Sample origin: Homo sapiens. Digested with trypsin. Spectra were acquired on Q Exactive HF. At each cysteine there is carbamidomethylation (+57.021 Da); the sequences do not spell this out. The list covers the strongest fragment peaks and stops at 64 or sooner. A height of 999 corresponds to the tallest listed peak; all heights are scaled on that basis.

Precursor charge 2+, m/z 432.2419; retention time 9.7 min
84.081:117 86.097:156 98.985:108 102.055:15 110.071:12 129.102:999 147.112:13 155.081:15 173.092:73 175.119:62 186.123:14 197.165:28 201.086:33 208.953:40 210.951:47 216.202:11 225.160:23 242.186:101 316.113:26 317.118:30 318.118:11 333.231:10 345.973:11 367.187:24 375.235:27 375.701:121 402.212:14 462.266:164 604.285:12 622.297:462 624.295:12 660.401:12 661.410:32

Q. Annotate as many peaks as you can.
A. K-17 immonium at 84.081 | L/I immonium at 86.097 | y(1) at 175.119 | b(2)-17 at 225.160 | b(2) at 242.186 | y(6)-17(2+) at 367.187 | y(3) at 375.235 | y(6)(2+) at 375.701 | b(3) at 402.212 | y(4) at 462.266 | y(5)-18 at 604.285 | y(5) at 622.297

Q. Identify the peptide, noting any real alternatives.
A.
1. LKCSSLR, probability 0.99

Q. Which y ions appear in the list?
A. y1, y3, y4, y5 and y6.

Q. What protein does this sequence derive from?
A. Coagulation factor XIII B chain (F13B, P05160), residues 211 to 217.

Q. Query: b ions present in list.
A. b2 and b3.